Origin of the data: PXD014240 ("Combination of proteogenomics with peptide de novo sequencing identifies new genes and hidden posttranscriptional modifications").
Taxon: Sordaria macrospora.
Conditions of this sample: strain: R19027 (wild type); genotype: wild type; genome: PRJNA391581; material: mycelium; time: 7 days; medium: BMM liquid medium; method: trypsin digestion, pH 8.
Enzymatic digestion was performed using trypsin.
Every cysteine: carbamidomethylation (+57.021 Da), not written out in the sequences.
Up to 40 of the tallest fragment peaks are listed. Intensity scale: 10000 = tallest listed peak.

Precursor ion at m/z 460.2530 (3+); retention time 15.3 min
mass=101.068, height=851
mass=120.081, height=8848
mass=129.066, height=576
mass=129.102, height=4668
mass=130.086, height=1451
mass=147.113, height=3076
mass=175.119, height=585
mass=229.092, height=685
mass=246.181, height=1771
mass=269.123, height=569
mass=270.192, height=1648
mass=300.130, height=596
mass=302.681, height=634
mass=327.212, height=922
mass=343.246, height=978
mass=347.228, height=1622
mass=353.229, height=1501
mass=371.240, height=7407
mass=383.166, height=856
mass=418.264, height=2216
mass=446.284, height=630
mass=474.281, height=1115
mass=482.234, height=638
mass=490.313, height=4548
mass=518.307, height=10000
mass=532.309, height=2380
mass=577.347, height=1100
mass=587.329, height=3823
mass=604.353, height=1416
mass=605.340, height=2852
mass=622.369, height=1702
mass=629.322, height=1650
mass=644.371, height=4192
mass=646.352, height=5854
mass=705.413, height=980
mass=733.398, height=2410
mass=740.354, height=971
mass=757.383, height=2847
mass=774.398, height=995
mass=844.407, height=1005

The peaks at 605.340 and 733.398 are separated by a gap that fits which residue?
Measured gap 128.058 versus residue mass 128.059: a match to glutamine (Q).

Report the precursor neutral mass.
1377.737 Da. Working: subtract the proton mass 1.00728 from the m/z, then multiply by 3.

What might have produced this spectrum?
1. RLTFSQNNATVK (99%)

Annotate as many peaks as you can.
- Imm-F, 120.081
- y1-H2O, 129.102
- y1-NH3, 130.086
- y1, 147.113
- int. NN, 229.092
- y2, 246.181
- b2, 270.192
- int. NNA, 300.130
- a3, 343.246
- y3, 347.228
- b3-H2O, 353.229
- b3, 371.240
- y4, 418.264
- a4, 490.313
- b4, 518.307
- y5, 532.309
- a5, 577.347
- b5-H2O, 587.329
- b5, 605.340
- y6-NH3, 629.322
- y6, 646.352
- b6, 733.398
- y7-NH3, 757.383
- y8-NH3, 844.407